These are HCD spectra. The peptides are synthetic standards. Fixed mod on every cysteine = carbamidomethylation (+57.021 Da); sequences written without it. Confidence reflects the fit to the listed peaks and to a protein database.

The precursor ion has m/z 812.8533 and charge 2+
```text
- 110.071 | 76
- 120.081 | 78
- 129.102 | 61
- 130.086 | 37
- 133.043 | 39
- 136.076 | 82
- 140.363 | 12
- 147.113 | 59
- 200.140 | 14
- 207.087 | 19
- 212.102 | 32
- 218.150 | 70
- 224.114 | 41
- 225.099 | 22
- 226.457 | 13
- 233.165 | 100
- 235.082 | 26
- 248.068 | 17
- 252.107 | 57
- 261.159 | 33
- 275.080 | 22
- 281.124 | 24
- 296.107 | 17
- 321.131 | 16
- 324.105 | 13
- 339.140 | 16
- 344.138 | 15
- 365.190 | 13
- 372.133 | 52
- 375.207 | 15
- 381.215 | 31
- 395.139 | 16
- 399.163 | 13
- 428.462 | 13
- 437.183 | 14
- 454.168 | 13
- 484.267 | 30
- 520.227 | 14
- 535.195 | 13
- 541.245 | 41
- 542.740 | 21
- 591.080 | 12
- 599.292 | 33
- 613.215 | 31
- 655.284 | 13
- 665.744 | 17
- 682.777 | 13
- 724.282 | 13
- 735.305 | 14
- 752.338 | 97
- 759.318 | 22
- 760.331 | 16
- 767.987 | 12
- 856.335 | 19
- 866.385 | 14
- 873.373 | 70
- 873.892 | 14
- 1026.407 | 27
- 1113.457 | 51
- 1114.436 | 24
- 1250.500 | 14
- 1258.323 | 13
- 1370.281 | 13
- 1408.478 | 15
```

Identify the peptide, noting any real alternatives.
FINHSCNPNCYAK (99%)

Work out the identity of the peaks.
  147.113 y1
  218.150 y2
  381.215 y3
  541.245 y4
  655.284 y5
  752.338 y6
  866.385 y7
  1026.407 y8
  1113.457 y9
  1250.500 y10
  682.777 y11++
  261.159 b2
  375.207 b3
  599.292 b5
  759.318 b6
  873.373 b7
  437.183 b7++
  542.740 b9++
  129.102 y1-H2O
  130.086 y1-NH3
  200.140 y2-H2O
  735.305 y6-NH3
  856.335 b7-NH3
  233.165 a2
  207.087 HS-H2O internal
  212.102 NP internal
  224.114 NH-CO internal
  225.099 HS internal
  248.068 SC internal
  252.107 NH internal
  275.080 CN internal
  321.131 NHS-H2O internal
  339.140 NHS internal
  372.133 CNP internal
  395.139 CYA internal
  535.195 PNCY internal
  110.071 H immonium
  120.081 F immonium
  133.043 C(cam) immonium
  136.076 Y immonium